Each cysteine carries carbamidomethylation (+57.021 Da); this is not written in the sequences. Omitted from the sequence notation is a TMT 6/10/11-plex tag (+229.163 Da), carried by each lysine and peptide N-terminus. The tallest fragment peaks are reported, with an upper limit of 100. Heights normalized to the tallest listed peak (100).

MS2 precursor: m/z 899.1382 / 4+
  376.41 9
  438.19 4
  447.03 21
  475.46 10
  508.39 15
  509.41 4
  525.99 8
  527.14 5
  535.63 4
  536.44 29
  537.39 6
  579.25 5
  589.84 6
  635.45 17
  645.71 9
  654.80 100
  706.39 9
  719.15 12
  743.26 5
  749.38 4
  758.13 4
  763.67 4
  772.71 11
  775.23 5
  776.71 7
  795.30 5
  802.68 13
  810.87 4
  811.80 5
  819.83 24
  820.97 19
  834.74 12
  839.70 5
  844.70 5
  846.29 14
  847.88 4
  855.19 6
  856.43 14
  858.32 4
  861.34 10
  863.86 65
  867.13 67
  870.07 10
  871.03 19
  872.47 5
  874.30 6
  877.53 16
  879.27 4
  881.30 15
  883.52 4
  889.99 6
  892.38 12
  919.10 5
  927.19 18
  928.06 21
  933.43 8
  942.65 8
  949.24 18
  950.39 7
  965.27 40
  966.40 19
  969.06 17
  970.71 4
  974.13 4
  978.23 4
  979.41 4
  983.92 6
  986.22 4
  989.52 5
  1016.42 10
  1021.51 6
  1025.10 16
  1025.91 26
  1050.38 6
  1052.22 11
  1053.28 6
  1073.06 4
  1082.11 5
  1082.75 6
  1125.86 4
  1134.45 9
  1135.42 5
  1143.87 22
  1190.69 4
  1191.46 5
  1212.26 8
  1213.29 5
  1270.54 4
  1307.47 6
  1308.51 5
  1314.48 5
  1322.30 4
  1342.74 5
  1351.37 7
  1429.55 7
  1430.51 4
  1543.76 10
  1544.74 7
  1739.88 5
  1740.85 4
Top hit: DYPTCVSCGCNPVGSASDEPCTGPCVCK isolated at M+1 - tentative; or DYPTCVSCGCN(+0.98)PVGSASDEPCTGPCVCK - speculative
Observed mass: 3592.524 Da (M+1 peak)
Fragment ions (first sequence):
654.80,y9++
965.27,b6
536.44,y2
1025.91,y17++
819.83,y12++
1143.87,b19++
447.03,y5++
966.40,b6 13C
969.06,b16-H2O++
635.45,y3
508.39,b2
719.15,y10++
892.38,y5
1543.76,b11
475.46,y6++
706.39,b4
376.41,y1
1134.45,b19-H2O++
525.99,y7++
942.65,b15++
1429.55,b10
1544.74,b11 13C
537.39,y2 13C
1021.51,b17++
1082.75,y18++
1739.88,b13
1430.51,b10 13C
1740.85,b13 13C
509.41,b2 13C

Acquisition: Sample organism: Homo sapiens. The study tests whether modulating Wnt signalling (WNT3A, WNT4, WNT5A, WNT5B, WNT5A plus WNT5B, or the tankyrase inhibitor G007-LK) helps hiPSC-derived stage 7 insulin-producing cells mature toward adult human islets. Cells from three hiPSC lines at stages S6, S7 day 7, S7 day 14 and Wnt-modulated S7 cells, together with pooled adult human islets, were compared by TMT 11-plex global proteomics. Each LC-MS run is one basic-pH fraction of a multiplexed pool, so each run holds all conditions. Recorded for this sample: run type: fraction series; material: hiPSC-derived pancreatic endocrine cells and adult pancreatic islets (mixed in TMT pool); extract: basic pH reversed-phase peptide fraction. Proteolysis: trypsin. Measured on Orbitrap Fusion (CID). Expect fragment mass errors of up to 0.5 m/z.